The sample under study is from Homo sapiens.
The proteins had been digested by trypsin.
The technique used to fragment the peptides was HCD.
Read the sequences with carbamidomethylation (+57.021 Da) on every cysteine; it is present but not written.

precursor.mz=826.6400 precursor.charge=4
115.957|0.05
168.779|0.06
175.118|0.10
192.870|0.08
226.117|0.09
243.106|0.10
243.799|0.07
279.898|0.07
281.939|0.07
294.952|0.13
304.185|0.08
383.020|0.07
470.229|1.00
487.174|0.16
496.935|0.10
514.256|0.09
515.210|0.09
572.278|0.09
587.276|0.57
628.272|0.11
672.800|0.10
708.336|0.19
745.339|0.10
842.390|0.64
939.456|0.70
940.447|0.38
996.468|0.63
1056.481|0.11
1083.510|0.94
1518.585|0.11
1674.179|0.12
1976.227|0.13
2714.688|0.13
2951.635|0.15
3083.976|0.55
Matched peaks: 175.118 = y1+ +R, 587.276 = y5+, 745.339 = y7+ +SA, 939.456 = y9+ +PP, 470.229 = y9++, 996.468 = y10+ +G, 1083.510 = y11+ +S, 243.106 = b2+ +NQ, 487.174 = b4+ +DE, 842.390 = b7+ +INK, 672.800 = b12++
Top hit: NQDEINKNVMSAFGLTDDQVSGPPSAPAEDR at M+1
Conf.: fair, 75%
Runners-up: NQDEINKN(deam)VMSAFGLTDDQVSGPPSAPAEDR [speculative, 5%]; NQDEIN(deam)KNVMSAFGLTDDQVSGPPSAPAEDR [speculative, 5%]
Taxon: Homo sapiens